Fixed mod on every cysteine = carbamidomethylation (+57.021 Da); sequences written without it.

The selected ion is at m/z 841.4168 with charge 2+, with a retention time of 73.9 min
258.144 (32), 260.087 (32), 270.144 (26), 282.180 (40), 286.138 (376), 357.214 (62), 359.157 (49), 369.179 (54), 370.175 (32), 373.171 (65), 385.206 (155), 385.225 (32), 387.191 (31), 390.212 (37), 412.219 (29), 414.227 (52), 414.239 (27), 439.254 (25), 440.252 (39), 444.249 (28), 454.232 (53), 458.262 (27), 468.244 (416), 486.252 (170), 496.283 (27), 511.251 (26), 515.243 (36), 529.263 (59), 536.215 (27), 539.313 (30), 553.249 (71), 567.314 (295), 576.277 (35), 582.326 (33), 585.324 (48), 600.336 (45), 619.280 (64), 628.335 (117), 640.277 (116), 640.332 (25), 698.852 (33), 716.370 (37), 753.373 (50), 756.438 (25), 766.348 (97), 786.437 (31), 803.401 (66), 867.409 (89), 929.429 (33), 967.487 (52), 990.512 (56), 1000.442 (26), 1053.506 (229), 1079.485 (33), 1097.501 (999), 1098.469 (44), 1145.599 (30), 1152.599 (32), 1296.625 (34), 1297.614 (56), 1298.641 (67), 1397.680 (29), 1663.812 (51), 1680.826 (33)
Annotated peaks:
ion	m/z
y4	553.249
y5	640.277
y6	753.373
y7	867.409
y9	1053.506
y12	1296.625
b3	286.138
b4	385.206
b6	529.263
b7	628.335
y4-NH3	536.215
y11-CH4SO	1145.599
y15-H2O++	803.401
b5-H2O	454.232
b6-H2O	511.251
a3	258.144
a4	357.214
a7	600.336
precursor	1680.826
int(DVSG)	359.157
Leading candidate: GIDVSGVSVNLSQM(+15.99)MK picked at isotope +1 (90%)
PTMs: oxidation on M14
Formula: C69H121N19O25S2
Backbone bonds with an ion: 8 of 15

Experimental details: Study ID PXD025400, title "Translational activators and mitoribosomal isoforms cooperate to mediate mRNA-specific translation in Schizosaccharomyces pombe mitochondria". The sample was obtained from Schizosaccharomyces pombe 927. Experimental condition: material: mitochondria; extract: anti-cMyc immunoprecipitate. For digestion, trypsin was used. The instrument was timsTOF Pro.